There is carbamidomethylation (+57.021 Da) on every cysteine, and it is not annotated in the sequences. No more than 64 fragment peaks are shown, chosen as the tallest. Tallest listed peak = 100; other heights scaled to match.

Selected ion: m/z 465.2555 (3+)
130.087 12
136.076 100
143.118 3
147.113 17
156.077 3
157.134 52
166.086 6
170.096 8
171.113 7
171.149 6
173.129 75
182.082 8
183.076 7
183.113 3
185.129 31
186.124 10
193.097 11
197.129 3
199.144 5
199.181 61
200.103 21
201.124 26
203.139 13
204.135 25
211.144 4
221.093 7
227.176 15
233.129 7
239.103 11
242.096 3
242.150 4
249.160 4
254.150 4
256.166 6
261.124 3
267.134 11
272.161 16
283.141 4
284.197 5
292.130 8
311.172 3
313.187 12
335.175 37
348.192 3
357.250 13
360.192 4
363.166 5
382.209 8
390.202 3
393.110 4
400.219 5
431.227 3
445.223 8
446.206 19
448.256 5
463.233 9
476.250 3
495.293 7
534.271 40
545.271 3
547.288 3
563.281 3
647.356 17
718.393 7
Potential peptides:
  TVAIAGYALAQMGK 0.99
Modifications: none; Chemical formula: C62H104N16O18S; Matched intensity: 72%; Bonds covered: 9 of 13; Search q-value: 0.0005; Measured neutral mass: 1392.745 Da; Specificity: one end was not made by the enzyme; Residues whose order the peaks leave open: T1-V2, I4-Y7
Ions assigned:
130.087 12 y1-NH3
136.076 100 imm(Y)
143.118 3 internal VA-CO
147.113 17 y1
156.077 3 unknown
157.134 52 internal AI-CO
166.086 6 unknown
170.096 8 unknown
171.113 7 internal VA
171.149 6 unknown
173.129 75 a2
182.082 8 unknown
183.076 7 unknown
183.113 3 b2-H2O
185.129 31 internal AI
186.124 10 y2-H2O
193.097 11 internal GY-CO
197.129 3 unknown
199.144 5 unknown
199.181 61 unknown
200.103 21 internal AQ
201.124 26 b2
203.139 13 unknown
204.135 25 y2
211.144 4 unknown
221.093 7 internal GY
227.176 15 unknown
233.129 7 unknown
239.103 11 unknown
242.096 3 unknown
242.150 4 internal IAG
249.160 4 unknown
254.150 4 b3-H2O
256.166 6 internal AIA
261.124 3 unknown
267.134 11 unknown
272.161 16 b3
283.141 4 unknown
284.197 5 internal VAI
292.130 8 internal AGY
311.172 3 unknown
313.187 12 internal LAQ
335.175 37 y3
348.192 3 internal YAL
357.250 13 unknown
360.192 4 unknown
363.166 5 internal AGYA
382.209 8 unknown
390.202 3 unknown
393.110 4 unknown
400.219 5 unknown
431.227 3 unknown
445.223 8 y4-H2O
446.206 19 y4-NH3
448.256 5 unknown
463.233 9 y4
476.250 3 unknown
495.293 7 b6-H2O
534.271 40 y5
545.271 3 unknown
547.288 3 unknown
563.281 3 unknown
647.356 17 y6
718.393 7 y7

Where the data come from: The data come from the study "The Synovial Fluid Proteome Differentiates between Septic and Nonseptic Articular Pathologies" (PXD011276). The sample derives from Equus caballus. Conditions of this sample: material: synovial fluid; health: healthy; collection: post mortem, abattoir; extract: ProteoMiner low-abundance protein enrichment, on-bead tryptic digest. The peptides come from proteins digested with trypsin. Spectrometer: Q Exactive.